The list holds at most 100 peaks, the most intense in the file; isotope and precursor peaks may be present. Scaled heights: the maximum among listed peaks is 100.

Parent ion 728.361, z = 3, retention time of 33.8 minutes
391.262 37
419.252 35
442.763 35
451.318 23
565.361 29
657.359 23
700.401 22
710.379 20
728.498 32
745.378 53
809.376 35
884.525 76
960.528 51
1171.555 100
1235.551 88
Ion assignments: 451.32: y(1) | 565.36: y(2) | 884.53: y(4) | 442.76: y(4)²⁺ | 419.25: b(1) | 809.38: b(4) | 745.38: b(4)-CH4SO | 1235.55: b(8)-CH4SO | 391.26: a(1)
Peptide candidates:
#1 [TMTpro]-NM[Oxidation]QDM[Oxidation]VEDYRNK[TMTpro], 0.99
Modified residues: a TMTpro tag on the N-terminus, oxidation on M2, oxidation on M5 and a TMTpro tag on K12
Formula: C78[13C]14H149N21[15N]4O31S2
Theoretical neutral mass: 2182.0644 Da
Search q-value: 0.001
Protein match: Keratin, type II cytoskeletal 1 (KRT1, P04264)
Residues: 258-269
Protein's organism: Homo sapiens
Observed mass: 2182.061 Da
Order taken from the database: M2-D4, M5-D8, Y9-R10

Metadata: Sample: Homo sapiens. Sample conditions: run type: fraction series; extract: whole proteome (no phospho-enrichment); tmt channels: vehicle (DMSO) or ALK inhibitor (AL1), monoculture or coculture with fibroblasts, 4 replicates each; fraction: 08. Protease for the digest: trypsin. The instrument was Q Exactive.